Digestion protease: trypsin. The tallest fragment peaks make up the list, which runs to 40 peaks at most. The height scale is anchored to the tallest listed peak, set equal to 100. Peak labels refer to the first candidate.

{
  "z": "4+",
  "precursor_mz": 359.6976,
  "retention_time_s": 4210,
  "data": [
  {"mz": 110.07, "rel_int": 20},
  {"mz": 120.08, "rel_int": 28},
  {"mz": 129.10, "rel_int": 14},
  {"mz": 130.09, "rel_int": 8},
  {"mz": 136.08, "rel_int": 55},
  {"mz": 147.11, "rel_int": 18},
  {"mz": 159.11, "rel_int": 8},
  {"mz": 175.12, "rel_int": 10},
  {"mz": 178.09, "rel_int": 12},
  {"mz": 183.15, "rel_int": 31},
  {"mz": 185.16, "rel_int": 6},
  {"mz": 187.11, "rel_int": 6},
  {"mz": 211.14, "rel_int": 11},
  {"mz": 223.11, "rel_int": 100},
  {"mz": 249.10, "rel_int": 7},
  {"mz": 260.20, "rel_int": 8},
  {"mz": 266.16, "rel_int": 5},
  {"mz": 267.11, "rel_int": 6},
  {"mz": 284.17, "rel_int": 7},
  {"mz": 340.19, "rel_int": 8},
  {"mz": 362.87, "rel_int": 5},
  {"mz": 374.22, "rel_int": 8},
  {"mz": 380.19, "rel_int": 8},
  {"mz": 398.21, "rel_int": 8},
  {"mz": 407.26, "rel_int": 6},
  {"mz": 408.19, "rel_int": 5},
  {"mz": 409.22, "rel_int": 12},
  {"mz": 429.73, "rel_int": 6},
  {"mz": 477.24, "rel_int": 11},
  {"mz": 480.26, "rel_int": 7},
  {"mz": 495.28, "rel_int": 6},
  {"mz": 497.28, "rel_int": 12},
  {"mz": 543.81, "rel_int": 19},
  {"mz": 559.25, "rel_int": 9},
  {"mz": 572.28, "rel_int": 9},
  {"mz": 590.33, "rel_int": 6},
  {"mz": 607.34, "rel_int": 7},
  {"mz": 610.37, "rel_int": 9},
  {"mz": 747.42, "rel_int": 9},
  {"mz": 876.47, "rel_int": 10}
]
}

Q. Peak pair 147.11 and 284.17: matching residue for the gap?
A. Difference 137.06, in line with histidine (H) (residue mass 137.06).

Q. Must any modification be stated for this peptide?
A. Nope.

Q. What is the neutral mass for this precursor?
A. 1434.761 Da [(m/z − 1.00728) × 4].

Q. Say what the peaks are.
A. 147.11 is y1; 284.17 is y2; 398.21 is y3; 497.28 is y4; 610.37 is y5; 747.42 is y6; 374.22 is y6^2; 876.47 is y7; 495.28 is y8^2; 543.81 is y9^2; 362.87 is y9^3; 187.11 is b2; 129.10 is y1-H2O; 130.09 is y1-NH3; 266.16 is y2-H2O; 480.26 is y4-NH3; 429.73 is y7-H2O^2; 159.11 is a2; 183.15 is internal PI-CO; 211.14 is internal PI; 249.10 is internal EH-H2O; 267.11 is internal EH; 340.19 is internal PIE; 380.19 is internal IEH; 477.24 is internal PIEH; 590.33 is internal PIEHI; 110.07 is imm(H); 136.08 is imm(Y)

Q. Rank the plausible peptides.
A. VSYPIEHIVNHK
Posterior probability: 0.99